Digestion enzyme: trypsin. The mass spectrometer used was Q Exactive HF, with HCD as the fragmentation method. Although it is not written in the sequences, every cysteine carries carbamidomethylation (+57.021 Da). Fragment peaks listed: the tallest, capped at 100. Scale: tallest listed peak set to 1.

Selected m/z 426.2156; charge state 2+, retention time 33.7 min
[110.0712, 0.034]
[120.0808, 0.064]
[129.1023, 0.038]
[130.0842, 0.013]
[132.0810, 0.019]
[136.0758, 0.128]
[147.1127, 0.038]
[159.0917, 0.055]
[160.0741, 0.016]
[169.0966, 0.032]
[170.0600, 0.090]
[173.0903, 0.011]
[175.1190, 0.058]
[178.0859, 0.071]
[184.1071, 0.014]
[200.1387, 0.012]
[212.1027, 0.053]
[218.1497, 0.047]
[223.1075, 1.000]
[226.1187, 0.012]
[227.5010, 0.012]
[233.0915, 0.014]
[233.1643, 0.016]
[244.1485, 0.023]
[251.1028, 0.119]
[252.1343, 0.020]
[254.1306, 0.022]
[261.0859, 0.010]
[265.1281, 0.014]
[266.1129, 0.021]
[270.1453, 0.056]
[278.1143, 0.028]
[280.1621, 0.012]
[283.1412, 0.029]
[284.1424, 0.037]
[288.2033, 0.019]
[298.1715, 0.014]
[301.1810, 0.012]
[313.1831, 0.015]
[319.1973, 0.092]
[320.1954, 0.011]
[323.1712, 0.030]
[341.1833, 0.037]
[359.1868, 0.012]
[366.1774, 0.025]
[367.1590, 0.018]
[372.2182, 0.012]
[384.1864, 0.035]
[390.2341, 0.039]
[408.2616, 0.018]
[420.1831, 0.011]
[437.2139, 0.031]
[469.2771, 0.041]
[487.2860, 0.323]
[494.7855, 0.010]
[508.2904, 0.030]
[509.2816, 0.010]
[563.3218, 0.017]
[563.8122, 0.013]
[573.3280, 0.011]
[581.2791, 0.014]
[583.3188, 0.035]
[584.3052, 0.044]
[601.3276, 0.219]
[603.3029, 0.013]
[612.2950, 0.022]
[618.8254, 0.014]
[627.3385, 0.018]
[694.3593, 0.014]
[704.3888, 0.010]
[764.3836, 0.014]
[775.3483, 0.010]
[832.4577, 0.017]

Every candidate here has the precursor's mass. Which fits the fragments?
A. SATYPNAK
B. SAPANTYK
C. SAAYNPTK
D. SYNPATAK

D fits best.

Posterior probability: 0.99
Marked peaks: [(147.1127, "y1"), (218.1497, "y2"), (319.1973, "y3"), (390.2341, "y4"), (487.2860, "y5"), (244.1485, "y5^2"), (601.3276, "y6"), (764.3836, "y7"), (251.1028, "b2"), (129.1023, "y1-H2O"), (130.0842, "y1-NH3"), (200.1387, "y2-H2O"), (469.2771, "y5-H2O"), (583.3188, "y6-H2O"), (584.3052, "y6-NH3"), (233.0915, "b2-H2O"), (223.1075, "a2"), (169.0966, "internal-PA"), (173.0903, "internal-AT"), (184.1071, "internal-NP-CO"), (212.1027, "internal-NP"), (252.1343, "internal-PAT-H2O"), (270.1453, "internal-PAT"), (278.1143, "internal-YN"), (283.1412, "internal-NPA"), (341.1833, "internal-PATA"), (384.1864, "internal-NPAT"), (136.0758, "Imm-Y")]